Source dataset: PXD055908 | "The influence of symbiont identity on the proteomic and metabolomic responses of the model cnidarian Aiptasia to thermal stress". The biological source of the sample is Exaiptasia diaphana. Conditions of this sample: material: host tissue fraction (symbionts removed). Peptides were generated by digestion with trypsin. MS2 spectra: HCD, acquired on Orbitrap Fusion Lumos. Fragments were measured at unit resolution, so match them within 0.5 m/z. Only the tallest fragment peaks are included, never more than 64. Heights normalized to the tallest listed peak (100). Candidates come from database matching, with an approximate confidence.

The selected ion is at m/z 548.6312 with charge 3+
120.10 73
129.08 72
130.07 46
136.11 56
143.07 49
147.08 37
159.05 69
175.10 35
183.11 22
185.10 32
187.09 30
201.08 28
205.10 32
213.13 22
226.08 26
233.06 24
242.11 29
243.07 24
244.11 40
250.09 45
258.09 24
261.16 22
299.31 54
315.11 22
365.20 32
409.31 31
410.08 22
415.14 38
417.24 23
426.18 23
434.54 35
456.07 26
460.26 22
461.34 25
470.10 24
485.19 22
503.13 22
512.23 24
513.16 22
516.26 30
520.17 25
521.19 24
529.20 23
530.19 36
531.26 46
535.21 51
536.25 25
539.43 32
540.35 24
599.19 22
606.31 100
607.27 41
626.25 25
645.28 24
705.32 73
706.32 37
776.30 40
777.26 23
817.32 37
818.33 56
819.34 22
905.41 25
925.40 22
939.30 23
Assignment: NKD(+57.02)PINEAVAGIFAK
Probability: 75%
Close rivals: (+57.02)-NKDPINEAVAGIFAK (confidence 10%)
The doubt is over which residue is modified.
Observed mass: 1642.872 Da
Assignments (top candidate):
147.08,y1
365.20,y3
183.11,y3^2
535.21,y5
606.31,y6
705.32,y7
776.30,y8
905.41,y9
415.14,b3
512.23,b4
434.54,b7^2
939.30,b8
470.10,b8^2
520.17,b9^2
201.08,y2-NH3
460.26,y4-H2O
226.08,b2-NH3
120.10,Imm-F
607.27,y6 isotope
706.32,y7 isotope
777.26,y8 isotope